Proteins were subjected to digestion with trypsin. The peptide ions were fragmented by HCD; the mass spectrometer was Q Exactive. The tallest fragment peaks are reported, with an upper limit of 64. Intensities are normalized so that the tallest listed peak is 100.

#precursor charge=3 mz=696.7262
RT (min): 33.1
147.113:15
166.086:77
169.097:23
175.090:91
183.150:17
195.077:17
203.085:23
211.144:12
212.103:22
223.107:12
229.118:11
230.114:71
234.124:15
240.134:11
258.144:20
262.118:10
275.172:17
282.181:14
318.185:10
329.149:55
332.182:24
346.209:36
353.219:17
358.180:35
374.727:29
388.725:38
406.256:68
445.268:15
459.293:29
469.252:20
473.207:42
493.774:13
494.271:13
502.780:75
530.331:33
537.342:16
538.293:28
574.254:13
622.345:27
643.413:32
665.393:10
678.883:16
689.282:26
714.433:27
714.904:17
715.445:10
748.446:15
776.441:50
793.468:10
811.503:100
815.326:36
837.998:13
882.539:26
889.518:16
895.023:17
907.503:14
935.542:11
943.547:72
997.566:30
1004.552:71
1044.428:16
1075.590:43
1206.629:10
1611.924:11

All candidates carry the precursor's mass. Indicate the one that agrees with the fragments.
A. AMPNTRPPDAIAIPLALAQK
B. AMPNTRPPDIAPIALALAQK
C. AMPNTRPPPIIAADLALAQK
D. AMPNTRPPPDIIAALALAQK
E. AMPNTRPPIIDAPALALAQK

E: AMPNTRPPIIDAPALALAQK.

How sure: 0.99
Annotation: 147.11 y1 | 275.17 y2 | 346.21 y3 | 459.29 y4 | 530.33 y5 | 643.41 y6 | 811.50 y8 | 406.26 y8²⁺ | 882.54 y9 | 997.57 y10 | 838.00 y16²⁺ | 895.02 y17²⁺ | 943.55 y18²⁺ | 203.09 b2 | 1206.63 b11 | 907.50 b18²⁺ | 258.14 y2-NH3 | 175.09 a2 | 240.13 APA internal | 282.18 PAL internal | 353.22 APAL internal | 469.25 PNTR internal | 537.34 PALALA internal